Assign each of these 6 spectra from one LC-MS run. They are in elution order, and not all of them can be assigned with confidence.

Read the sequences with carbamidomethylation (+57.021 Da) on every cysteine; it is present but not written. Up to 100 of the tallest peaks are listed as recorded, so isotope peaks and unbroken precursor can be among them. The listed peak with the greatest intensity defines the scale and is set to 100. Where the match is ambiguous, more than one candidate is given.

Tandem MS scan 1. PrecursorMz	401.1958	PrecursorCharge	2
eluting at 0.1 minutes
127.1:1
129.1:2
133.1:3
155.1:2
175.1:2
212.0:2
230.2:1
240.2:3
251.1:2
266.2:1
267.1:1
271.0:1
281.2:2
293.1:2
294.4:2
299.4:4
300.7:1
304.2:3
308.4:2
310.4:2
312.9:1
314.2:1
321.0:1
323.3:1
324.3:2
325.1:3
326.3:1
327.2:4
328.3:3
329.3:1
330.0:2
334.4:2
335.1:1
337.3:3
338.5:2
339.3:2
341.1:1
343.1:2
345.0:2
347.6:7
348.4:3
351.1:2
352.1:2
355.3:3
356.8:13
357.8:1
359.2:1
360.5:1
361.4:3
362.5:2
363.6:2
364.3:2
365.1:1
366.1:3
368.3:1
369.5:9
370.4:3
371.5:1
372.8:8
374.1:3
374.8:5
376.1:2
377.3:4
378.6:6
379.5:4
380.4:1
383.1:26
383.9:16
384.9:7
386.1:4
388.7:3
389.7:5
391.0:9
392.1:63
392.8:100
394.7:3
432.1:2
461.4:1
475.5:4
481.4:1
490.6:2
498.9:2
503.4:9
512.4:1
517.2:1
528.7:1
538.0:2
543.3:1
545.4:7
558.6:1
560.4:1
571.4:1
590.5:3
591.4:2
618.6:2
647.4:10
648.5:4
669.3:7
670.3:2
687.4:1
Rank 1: GPGSGREAA, confident, 98%
Assigned peaks: y5 = 503.4, y7 = 647.4, b2 = 155.1, b8++ = 356.8, b4-H2O = 281.2, prec-H2O++ = 392.1, y7 M+1 = 648.5

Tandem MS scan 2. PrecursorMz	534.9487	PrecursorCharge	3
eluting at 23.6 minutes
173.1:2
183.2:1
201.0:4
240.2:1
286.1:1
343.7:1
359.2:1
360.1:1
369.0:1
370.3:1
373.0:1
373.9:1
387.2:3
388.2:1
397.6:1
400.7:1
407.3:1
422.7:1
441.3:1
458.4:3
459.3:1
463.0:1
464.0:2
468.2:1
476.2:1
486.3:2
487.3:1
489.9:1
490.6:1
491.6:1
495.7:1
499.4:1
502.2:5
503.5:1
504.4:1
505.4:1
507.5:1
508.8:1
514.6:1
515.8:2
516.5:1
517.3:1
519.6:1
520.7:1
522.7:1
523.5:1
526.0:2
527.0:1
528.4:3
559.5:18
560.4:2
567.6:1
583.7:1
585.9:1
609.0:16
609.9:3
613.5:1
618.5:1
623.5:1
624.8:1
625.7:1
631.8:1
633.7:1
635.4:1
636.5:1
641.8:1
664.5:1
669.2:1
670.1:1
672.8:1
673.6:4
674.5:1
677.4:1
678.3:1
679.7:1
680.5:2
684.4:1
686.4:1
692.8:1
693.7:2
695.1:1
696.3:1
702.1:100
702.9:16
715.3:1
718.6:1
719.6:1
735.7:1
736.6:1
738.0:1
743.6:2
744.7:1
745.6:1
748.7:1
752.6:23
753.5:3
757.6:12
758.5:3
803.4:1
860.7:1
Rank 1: VTGEVSDDNLKLAGGK, probable, 90%
Assigned peaks: y11++ = 559.5, y12++ = 609.0, y13++ = 673.6, y14++ = 702.1, y15++ = 752.6, y15+++ = 502.2, b2 = 201.0, b4 = 387.2, b4 M+1 = 388.2

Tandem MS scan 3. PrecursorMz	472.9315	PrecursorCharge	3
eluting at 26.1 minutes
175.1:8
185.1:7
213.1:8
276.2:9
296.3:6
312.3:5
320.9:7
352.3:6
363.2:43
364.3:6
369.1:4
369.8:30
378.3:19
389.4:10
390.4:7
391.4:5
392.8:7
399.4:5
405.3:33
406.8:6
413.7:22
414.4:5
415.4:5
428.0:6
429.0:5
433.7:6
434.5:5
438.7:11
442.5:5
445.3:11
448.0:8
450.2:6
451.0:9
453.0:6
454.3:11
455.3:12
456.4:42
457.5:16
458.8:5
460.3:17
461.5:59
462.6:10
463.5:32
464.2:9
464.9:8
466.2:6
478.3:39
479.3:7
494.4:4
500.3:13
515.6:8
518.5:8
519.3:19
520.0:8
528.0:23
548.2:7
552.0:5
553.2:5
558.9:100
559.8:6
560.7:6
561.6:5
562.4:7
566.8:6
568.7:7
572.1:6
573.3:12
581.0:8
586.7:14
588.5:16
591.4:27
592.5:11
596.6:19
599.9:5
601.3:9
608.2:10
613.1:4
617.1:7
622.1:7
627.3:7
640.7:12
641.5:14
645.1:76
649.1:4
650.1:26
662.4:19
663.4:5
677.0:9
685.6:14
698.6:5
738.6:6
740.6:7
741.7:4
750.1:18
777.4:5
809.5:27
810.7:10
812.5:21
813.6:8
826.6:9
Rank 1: KLRIEDALN[Deamidated]STR, confident, 99%
Assigned peaks: y1 = 175.1, y2 = 276.2, y3 = 363.2, y4 = 478.3, y5 = 591.4, y6 = 662.4, y7 = 777.4, y7++ = 389.4, y10++ = 588.5, y11++ = 645.1, b6++ = 378.3, b7 = 826.6, b7++ = 413.7, b9++ = 528.0, y4-H2O = 460.3, y5-H2O = 573.3, b8-H2O++ = 461.5, y3 M+1 = 364.3, y4 M+1 = 479.3, y5 M+1 = 592.5, y6 M+1 = 663.4

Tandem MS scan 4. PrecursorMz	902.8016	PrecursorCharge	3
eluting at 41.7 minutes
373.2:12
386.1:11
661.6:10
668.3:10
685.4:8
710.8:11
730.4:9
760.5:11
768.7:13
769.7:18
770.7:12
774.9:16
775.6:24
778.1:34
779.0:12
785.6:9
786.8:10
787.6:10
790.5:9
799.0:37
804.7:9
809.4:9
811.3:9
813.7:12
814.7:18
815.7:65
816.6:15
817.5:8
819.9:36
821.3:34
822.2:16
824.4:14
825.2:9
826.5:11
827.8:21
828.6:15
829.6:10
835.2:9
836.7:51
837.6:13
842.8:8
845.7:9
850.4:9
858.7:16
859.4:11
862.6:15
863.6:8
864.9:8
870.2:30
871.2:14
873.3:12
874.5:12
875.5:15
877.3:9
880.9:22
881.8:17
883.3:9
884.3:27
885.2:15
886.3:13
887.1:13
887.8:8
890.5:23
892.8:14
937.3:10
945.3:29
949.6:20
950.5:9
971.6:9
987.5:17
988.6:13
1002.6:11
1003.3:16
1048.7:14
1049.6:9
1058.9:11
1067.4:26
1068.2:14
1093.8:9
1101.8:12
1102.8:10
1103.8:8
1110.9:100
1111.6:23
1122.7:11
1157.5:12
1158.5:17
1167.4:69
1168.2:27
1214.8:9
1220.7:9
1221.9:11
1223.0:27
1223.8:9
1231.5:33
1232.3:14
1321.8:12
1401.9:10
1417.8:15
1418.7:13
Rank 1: MIQLSEDQIVKVTGDVSSPKGFQAK isolated at M+1, likely, 70%; else MIQLSEDQ[Deamidated]IVKVTGDVSSPKGFQAK, unlikely, 25%
The extra dalton could be deamidation or an isotope peak.
Assigned peaks (best match): y7 = 775.6, y8 = 862.6, y9 = 949.6, y10 = 1048.7, y12 = 1220.7, y13 = 1321.8, y13++ = 661.6, y19++ = 1002.6, y20++ = 1067.4, y21++ = 1110.9, y22++ = 1167.4, y23++ = 1231.5, y23+++ = 821.3, b3 = 373.2, b10 = 1157.5, b6-NH3 = 685.4, y18++ or b8 = 945.3, y8 M+1 = 863.6, y9 M+1 = 950.5, y10 M+1 = 1049.6

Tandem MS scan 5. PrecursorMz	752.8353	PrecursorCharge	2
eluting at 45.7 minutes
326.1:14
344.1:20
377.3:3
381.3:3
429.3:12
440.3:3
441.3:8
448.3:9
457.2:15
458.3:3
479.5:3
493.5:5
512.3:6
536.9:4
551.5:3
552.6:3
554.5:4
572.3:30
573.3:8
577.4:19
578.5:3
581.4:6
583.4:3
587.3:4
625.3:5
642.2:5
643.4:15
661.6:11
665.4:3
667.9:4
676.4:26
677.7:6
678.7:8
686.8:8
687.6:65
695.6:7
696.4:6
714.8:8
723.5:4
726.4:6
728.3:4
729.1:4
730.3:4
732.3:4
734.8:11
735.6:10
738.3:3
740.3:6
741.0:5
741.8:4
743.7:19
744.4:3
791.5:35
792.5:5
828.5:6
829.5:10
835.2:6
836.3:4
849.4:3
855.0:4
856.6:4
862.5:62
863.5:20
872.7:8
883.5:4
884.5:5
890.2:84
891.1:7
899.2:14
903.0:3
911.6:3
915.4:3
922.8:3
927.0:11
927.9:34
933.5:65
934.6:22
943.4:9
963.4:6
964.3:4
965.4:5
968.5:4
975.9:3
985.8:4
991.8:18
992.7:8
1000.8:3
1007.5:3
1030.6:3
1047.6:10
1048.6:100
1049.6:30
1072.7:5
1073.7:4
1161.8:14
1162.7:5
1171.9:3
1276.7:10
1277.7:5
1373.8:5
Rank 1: MPDLN[Deamidated]AADVEAAMR, confident, 99%
Assigned peaks: y3 = 377.3, y4 = 448.3, y5 = 577.4, y6 = 676.4, y7 = 791.5, y8 = 862.5, y9 = 933.5, y10 = 1048.6, y11 = 1161.8, y12 = 1276.7, y13 = 1373.8, y13++ = 687.6, b3 = 344.1, b4 = 457.2, b5 = 572.3, b6 = 643.4, b8 = 829.5, y10-H2O = 1030.6, y13-H2O++ = 678.7, b3-H2O = 326.1, b6-H2O = 625.3, b7-H2O = 696.4, a4 = 429.3, b4 M+1 = 458.3, b5 M+1 = 573.3, y5 M+1 = 578.5, y7 M+1 = 792.5, y8 M+1 = 863.5, y9 M+1 = 934.6, y10 M+1 = 1049.6, y11 M+1 = 1162.7, y12 M+1 = 1277.7

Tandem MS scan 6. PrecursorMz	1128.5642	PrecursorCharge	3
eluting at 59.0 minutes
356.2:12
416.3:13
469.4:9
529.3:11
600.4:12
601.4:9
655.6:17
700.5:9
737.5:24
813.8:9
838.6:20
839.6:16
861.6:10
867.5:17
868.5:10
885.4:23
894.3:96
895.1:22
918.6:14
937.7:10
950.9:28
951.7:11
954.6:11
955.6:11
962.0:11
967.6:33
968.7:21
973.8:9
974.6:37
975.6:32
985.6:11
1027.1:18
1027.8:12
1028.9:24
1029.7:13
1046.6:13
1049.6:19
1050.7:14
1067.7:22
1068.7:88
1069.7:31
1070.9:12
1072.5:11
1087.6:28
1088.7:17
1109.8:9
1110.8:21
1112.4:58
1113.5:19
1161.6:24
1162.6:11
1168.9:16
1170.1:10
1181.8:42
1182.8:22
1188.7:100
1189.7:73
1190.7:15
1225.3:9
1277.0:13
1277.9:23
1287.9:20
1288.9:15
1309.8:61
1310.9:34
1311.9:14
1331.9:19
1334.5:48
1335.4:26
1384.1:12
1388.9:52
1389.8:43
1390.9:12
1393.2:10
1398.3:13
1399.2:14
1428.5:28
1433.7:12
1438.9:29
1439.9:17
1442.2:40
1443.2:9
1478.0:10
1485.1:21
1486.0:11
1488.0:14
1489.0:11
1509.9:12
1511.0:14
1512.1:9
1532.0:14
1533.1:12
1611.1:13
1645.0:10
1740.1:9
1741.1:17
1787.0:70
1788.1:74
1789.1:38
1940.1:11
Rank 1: GLEMASKNSQDGISLIQ[Deamidated]TAEGALTETHAILQR, probable, 95%
Assigned peaks: y3 = 416.3, y4 = 529.3, y5 = 600.4, y6 = 737.5, y7 = 838.6, y8 = 967.6, y9 = 1068.7, y10 = 1181.8, y12 = 1309.8, y12++ = 655.6, y13 = 1438.9, y14 = 1509.9, y15 = 1611.1, y16 = 1740.1, y19++ = 1027.1, y21++ = 1112.4, y25++ = 1334.5, y26++ = 1398.3, y27++ = 1442.2, b10 = 1046.6, b11 = 1161.6, b16 = 1645.0, b19++ = 973.8, b28++ = 1428.5, b29++ = 1485.1, y8 M+1 = 968.7, y9 M+1 = 1069.7, b11 M+1 = 1162.6, y10 M+1 = 1182.8, y12 M+1 = 1310.9, y13 M+1 = 1439.9

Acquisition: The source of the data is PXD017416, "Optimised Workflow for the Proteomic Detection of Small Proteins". organism=Bacillus subtilis subsp. subtilis str. 168. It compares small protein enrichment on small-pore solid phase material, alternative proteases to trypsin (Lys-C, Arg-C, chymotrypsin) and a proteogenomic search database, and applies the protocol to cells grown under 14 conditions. The sample: strain: 168 trp+; material: cells (intracellular proteins); extract: Arg-C digest; method: LTQ Orbitrap Elite, CID. Digestion: trypsin. The data were collected using CID fragmentation. MS2 resolution: low (0.5 m/z tolerance).